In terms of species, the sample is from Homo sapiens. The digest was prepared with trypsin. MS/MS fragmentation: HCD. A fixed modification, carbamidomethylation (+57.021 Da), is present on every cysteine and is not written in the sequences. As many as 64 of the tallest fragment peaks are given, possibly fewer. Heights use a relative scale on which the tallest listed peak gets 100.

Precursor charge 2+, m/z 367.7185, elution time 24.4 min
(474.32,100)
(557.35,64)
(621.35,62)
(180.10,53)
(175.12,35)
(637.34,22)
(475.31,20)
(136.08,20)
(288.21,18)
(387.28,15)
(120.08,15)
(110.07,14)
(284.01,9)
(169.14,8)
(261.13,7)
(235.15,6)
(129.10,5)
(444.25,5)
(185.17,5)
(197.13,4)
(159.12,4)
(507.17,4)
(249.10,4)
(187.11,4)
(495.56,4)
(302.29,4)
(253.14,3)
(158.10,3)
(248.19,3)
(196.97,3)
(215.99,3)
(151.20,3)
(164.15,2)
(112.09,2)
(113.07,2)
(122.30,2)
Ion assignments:
175.12,y1
288.21,y2
387.28,y3
474.32,y4
621.35,y5
261.13,b2
158.10,y1-NH3
557.35,y5-CH4SO
197.13,b2-CH4SO
112.09,imm R-NH3
Likeliest peptide: IM(ox)SVIR, probability 99%
Modifications: oxidation on M2
Molecular formula: C31H59N9O9S
Calculated monoisotopic mass: 733.4156 Da
Mass error: +9.2 ppm
Species: Homo sapiens
Neutral mass: 733.422 Da